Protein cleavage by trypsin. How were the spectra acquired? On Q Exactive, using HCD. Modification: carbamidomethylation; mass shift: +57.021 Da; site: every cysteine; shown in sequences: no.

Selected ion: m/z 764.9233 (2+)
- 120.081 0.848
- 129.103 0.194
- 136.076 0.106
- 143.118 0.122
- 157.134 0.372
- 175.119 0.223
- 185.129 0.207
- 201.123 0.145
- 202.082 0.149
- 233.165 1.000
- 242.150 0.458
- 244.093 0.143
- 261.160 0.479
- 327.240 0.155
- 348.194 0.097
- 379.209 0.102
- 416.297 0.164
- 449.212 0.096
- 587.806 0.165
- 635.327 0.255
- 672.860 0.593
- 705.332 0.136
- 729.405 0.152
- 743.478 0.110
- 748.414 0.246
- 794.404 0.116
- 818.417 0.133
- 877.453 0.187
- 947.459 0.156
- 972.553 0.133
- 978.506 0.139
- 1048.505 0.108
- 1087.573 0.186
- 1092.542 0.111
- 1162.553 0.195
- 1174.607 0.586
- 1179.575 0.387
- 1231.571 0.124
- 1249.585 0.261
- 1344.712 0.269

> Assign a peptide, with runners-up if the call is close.
1) AIGLSDNDVLDKLR (prob. 99%)

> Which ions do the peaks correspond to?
[(157.13, "a2"), (175.12, "y1"), (185.13, "b2"), (242.15, "b3"), (416.30, "y3"), (587.81, "y10 2+"), (672.86, "y12 2+"), (729.41, "y13 2+"), (743.48, "y6"), (972.55, "y8"), (1087.57, "y9"), (1174.61, "y10"), (1344.71, "y12")]

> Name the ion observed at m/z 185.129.
What appears at m/z 185.129 is b2, namely the first 2 residues (AI), charge 1+.

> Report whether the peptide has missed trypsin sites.
The peptide has 1, after K12.

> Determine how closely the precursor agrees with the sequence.
Against the calculated m/z of 764.9201, the error is +4.2 ppm.

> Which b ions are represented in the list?
b2 and b3.